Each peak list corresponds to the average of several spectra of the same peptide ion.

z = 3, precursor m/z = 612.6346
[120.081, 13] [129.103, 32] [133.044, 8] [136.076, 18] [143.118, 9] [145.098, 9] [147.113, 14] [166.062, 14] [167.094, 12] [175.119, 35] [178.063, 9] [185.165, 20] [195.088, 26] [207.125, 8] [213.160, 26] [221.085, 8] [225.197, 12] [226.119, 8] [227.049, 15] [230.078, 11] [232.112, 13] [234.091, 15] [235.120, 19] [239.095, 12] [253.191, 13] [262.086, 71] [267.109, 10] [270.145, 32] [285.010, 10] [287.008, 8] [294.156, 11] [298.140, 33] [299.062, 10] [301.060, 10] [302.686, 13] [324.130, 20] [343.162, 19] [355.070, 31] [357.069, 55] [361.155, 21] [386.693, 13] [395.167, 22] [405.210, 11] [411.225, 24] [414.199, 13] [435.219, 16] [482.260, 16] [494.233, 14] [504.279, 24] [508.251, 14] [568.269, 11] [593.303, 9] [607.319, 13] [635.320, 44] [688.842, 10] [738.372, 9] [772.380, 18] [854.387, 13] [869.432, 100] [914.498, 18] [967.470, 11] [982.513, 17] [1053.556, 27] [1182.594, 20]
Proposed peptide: TC(+57.02)VVGHEALPHMVTER
Probability correct: 0.99
PTMs: carbamidomethylation on C2; Explained intensity: 46%
Ions assigned: 133.044 C(cam) immonium, 175.119 y1, 234.091 a2, 262.086 b2, 294.156 internal-VGH, 324.130 internal-GHE, 361.155 b3, 386.693 y6 2+, 395.167 internal-GHEA, 405.210 y3, 411.225 internal-EALP, 435.219 y7 2+, 504.279 y4, 635.320 y5, 688.842 y12 2+, 738.372 y13 2+, 772.380 y6, 854.387 b8, 869.432 y7, 967.470 b9, 982.513 y8, 1053.556 y9, 1182.594 y10

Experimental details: Sampled organism(s): Escherichia coli. The data were collected using HCD fragmentation.